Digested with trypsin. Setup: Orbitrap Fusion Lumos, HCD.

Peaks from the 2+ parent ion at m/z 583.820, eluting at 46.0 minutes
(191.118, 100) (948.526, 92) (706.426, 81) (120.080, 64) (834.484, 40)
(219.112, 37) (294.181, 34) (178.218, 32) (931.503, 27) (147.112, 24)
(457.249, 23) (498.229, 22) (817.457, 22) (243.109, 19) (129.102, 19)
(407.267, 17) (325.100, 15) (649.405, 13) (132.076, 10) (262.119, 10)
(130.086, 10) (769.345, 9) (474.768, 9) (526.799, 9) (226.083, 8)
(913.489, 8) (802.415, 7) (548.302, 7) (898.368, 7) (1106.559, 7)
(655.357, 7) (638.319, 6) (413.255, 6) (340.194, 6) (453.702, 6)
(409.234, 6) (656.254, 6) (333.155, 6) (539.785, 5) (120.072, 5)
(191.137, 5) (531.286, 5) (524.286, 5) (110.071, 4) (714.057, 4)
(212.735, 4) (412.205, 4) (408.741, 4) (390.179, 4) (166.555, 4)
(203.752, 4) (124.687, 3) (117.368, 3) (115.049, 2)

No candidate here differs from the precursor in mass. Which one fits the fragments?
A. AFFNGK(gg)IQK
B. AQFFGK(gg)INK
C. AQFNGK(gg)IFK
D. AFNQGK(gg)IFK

D

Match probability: 99%
Explained peaks: imm F (120.080), y1-H2O (129.102), y1-NH3 (130.086), y1 (147.112), a2 (191.118), b2 (219.112), internal NQ (243.109), internal FN (262.119), y2 (294.181), b3 (333.155), internal FNQ (390.179), y3 (407.267), y6-NH3++ (409.234), y7++ (474.768), y8-NH3++ (539.785), y8++ (548.302), y4 (649.405), y5 (706.426), y6-NH3 (817.457), y6 (834.484), y7-NH3 (931.503), y7 (948.526)